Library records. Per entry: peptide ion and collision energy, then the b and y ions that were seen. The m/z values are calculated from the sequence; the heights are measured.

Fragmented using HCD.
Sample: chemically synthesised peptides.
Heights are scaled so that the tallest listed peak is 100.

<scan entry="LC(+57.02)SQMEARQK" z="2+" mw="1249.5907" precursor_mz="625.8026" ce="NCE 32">
<mzs>147.113 274.122 361.154 431.272 445.729 489.245 502.310 552.750 569.261 631.352 762.393 890.451 976.434 977.483 1104.492 1137.514</mzs>
<intensities>7 48 7 9 4 20 16 3 69 24 33 16 4 100 3 8</intensities>
<ion>"y1" "b2" "b3" "y3" "y7^2" "y8^2" "y4" "b9^2" "y9^2" "y5" "y6" "y7" "b8" "y8" "b9" "y9"</ion>
</scan>

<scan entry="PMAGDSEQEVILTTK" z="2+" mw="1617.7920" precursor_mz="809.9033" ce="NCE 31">
<mzs>147.113 229.101 248.160 300.138 349.208 357.159 462.292 472.186 559.218 575.376 674.445 688.261 695.857 761.377 803.487 816.319 931.546 945.362 1044.430 1060.589 1147.620 1157.514 1262.647 1270.598 1319.669 1390.706 1521.746</mzs>
<intensities>23 100 35 40 56 13 63 40 5 38 16 14 4 4 18 25 23 29 36 17 38 23 11 11 43 81 17</intensities>
<ion>"y1" "b2" "y2" "b3" "y3" "b4" "y4" "b5" "b6" "y5" "y6" "b7" "y13^2" "y14^2" "y7" "b8" "y8" "b9" "b10" "y9" "y10" "b11" "y11" "b12" "y12" "y13" "y14"</ion>
</scan>

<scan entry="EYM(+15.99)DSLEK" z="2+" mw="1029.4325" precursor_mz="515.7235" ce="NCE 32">
<mzs>147.113 276.155 369.671 389.239 476.271 591.298 738.334</mzs>
<intensities>52 22 14 18 41 100 33</intensities>
<ion>"y1" "y2" "y6^2" "y3" "y4" "y5" "y6"</ion>
</scan>

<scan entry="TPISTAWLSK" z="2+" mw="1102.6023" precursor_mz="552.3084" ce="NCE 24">
<mzs>147.113 199.108 234.145 312.192 347.229 399.224 453.258 500.271 501.785 533.308 571.309 604.345 705.393 757.388 792.425 870.472 905.509 957.504 1002.562</mzs>
<intensities>4 28 13 24 5 8 12 2 100 7 3 10 22 4 85 4 51 2 6</intensities>
<ion>"y1" "b2" "y2" "b3" "y3" "b4" "y8^2" "b5" "y9^2" "y4" "b6" "y5" "y6" "b7" "y7" "b8" "y8" "b9" "y9"</ion>
</scan>

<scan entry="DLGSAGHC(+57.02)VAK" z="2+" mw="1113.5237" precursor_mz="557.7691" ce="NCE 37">
<mzs>147.113 218.150 229.118 286.140 371.687 443.714 444.209 477.249 671.329 742.366 829.398 886.420</mzs>
<intensities>63 29 56 22 16 17 22 32 31 39 25 100</intensities>
<ion>"y1" "y2" "b2" "b3" "y7^2" "y9^2" "b5" "y4" "y6" "y7" "y8" "y9"</ion>
</scan>

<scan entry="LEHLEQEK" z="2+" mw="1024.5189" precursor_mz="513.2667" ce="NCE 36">
<mzs>147.113 276.155 380.193 392.203 456.725 533.257 646.341 783.400</mzs>
<intensities>89 26 73 100 24 25 61 46</intensities>
<ion>"y1" "y2" "b3" "y6^2" "y7^2" "y4" "y5" "y6"</ion>
</scan>

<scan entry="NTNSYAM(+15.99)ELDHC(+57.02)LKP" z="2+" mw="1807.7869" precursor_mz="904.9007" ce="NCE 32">
<mzs>116.071 216.098 244.166 330.141 417.173 517.280 654.339 696.818 740.334 769.366 847.879 882.450 927.351 1011.493 1158.528 1229.565 1392.629 1452.552 1479.661 1565.636</mzs>
<intensities>18 100 40 11 36 13 31 6 9 16 6 13 8 8 21 38 10 7 11 7</intensities>
<ion>"y1" "b2" "y2" "b3" "b4" "y4" "y5" "y11^2" "y12^2" "y6" "y14^2" "y7" "b8" "y8" "y9" "y10" "y11" "b12" "y12" "b13"</ion>
</scan>

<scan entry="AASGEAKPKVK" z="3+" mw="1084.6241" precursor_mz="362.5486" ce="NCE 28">
<mzs>143.081 147.113 246.181 335.734 374.276 400.255 416.178 428.766 471.329 472.282 507.801 599.424 670.461 799.504 856.525</mzs>
<intensities>25 28 9 6 1 4 2 24 30 100 42 8 16 4 5</intensities>
<ion>"b2" "y1" "y2" "y6^2" "y3" "y7^2" "b5" "y8^2" "y4" "y9^2" "y10^2" "y5" "y6" "y7" "y8"</ion>
</scan>

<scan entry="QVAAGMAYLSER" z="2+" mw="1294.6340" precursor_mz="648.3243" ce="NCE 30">
<mzs>175.119 228.134 299.171 304.162 370.208 391.194 427.230 504.278 667.341 738.378 869.419 926.440 997.477 1068.514 1167.583</mzs>
<intensities>9 18 10 2 3 12 1 12 24 44 19 69 38 100 5</intensities>
<ion>"y1" "b2" "b3" "y2" "b4" "y3" "b5" "y4" "y5" "y6" "y7" "y8" "y9" "y10" "y11"</ion>
</scan>

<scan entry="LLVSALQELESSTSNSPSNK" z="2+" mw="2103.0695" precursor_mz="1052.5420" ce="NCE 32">
<mzs>147.113 227.175 261.156 326.244 348.188 445.241 484.313 532.273 646.315 733.348 834.395 854.498 921.427 1008.459 1137.502 1250.586 1379.629 1507.687 1778.840</mzs>
<intensities>14 70 8 11 7 100 25 31 13 23 21 12 22 52 45 32 38 30 13</intensities>
<ion>"y1" "b2" "y2" "b3" "y3" "y4" "b5" "y5" "y6" "y7" "y8" "b8" "y9" "y10" "y11" "y12" "y13" "y14" "y17"</ion>
</scan>

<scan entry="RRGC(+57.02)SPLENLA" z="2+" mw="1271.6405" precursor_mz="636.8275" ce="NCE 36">
<mzs>203.139 309.150 414.219 478.740 535.762 592.304 956.473 1070.516</mzs>
<intensities>13 5 16 76 100 12 12 8</intensities>
<ion>"y2" "b5^2" "b7^2" "b8^2" "b9^2" "b10^2" "b8" "b9"</ion>
</scan>

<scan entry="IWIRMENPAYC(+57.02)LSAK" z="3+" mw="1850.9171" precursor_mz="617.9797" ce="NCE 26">
<mzs>147.113 218.150 285.182 300.171 305.182 371.184 413.255 415.223 418.266 455.229 472.245 512.250 520.771 556.289 569.356 578.297 637.821 700.396 720.342 741.360 776.884 812.397 829.439 869.924 909.450 943.482 1023.493 1111.572</mzs>
<intensities>8 4 1 31 7 7 1 5 7 64 28 4 18 10 1 21 2 1 10 93 100 21 9 49 24 67 4 5</intensities>
<ion>"y1" "y2" "b4^2" "b2" "y3" "y6^2" "b3" "b6^2" "y4" "y8^2" "b7^2" "y9^2" "b8^2" "b9^2" "b4" "y5" "b10^2" "b5" "y12^2" "y6" "y13^2" "y7" "b6" "y14^2" "y8" "b7" "y9" "b9"</ion>
</scan>

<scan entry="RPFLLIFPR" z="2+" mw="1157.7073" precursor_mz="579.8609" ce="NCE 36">
<mzs>175.119 272.172 532.324 627.398 645.408 740.482 758.492 887.550 1002.614</mzs>
<intensities>46 12 14 18 15 42 30 34 100</intensities>
<ion>"y1" "y2" "y4" "b5" "y5" "b6" "y6" "b7" "y8"</ion>
</scan>

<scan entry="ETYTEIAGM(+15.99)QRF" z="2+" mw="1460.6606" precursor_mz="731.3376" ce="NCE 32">
<mzs>166.086 231.098 322.187 363.174 394.161 419.716 450.246 495.209 597.281 624.251 654.303 725.340 737.335 838.424 967.467 1068.514 1231.578</mzs>
<intensities>1 33 7 1 13 1 11 8 7 6 68 100 2 51 31 25 5</intensities>
<ion>"y1" "b2" "y2" "y6^2" "b3" "y7^2" "y3" "b4" "y4" "b5" "y5" "y6" "b6" "y7" "y8" "y9" "y10"</ion>
</scan>